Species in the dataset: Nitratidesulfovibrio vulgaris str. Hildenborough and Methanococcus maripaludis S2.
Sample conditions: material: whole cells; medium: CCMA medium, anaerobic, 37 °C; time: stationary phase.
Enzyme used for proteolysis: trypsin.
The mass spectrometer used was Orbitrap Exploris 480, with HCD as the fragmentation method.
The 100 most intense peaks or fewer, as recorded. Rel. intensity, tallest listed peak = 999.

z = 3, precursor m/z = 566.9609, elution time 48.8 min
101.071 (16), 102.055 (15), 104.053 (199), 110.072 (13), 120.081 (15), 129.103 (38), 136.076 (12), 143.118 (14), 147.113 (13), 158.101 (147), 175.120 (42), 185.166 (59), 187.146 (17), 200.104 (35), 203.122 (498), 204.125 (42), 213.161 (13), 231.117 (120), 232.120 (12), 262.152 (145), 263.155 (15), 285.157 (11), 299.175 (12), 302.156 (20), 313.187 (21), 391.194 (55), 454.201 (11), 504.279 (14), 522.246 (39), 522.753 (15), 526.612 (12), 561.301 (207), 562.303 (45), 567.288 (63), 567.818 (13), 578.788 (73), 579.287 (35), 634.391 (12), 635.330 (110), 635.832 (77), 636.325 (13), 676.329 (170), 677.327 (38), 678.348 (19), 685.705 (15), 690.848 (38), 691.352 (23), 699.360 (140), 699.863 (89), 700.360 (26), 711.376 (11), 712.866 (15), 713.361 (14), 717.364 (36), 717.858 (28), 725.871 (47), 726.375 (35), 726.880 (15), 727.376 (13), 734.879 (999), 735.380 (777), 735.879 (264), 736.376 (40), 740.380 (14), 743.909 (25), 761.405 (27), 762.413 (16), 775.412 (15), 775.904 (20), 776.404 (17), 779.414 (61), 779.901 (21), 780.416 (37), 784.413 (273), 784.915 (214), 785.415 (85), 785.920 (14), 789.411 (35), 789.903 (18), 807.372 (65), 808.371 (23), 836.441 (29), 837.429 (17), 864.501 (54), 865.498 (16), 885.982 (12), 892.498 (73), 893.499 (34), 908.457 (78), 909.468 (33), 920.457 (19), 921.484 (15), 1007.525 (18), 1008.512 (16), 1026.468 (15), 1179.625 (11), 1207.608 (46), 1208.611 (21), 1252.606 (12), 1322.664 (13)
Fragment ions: none made
Sequence: unidentified